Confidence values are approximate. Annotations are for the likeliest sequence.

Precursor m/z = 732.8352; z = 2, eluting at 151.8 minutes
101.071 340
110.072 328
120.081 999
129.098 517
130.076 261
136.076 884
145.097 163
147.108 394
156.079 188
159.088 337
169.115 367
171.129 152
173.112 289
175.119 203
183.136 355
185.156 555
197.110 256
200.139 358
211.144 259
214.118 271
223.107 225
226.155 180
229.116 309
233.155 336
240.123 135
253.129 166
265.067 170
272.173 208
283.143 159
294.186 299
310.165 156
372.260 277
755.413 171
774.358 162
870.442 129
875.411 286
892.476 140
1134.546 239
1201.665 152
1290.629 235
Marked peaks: y2 +FK (294.19), y6 (774.36), y7 +T (875.41), b2 +VN (214.12), imm F (120.08)
Candidate peptides: {"VNNDFTC[+45.9877]AFIFK": 0.90}
Modified residues: methylthio (MMTS) blocking on C7; Chemical formula: C67H97N15O18S2; Mass error: -1.3 ppm; Share of listed intensity explained: 17%; Backbone bonds with an ion: 4 of 11; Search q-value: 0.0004; Order taken from the database: V1-N2, N3-F5, C7-I10, F11-K12

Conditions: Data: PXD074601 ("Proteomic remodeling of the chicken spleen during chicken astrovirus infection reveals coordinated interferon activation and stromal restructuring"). This sample is of Gallus gallus origin. Experimental condition: strain: specific-pathogen-free White Leghorn; material: spleen; time: 4 days post-infection. Protease: trypsin. The instrument used was Q Exactive.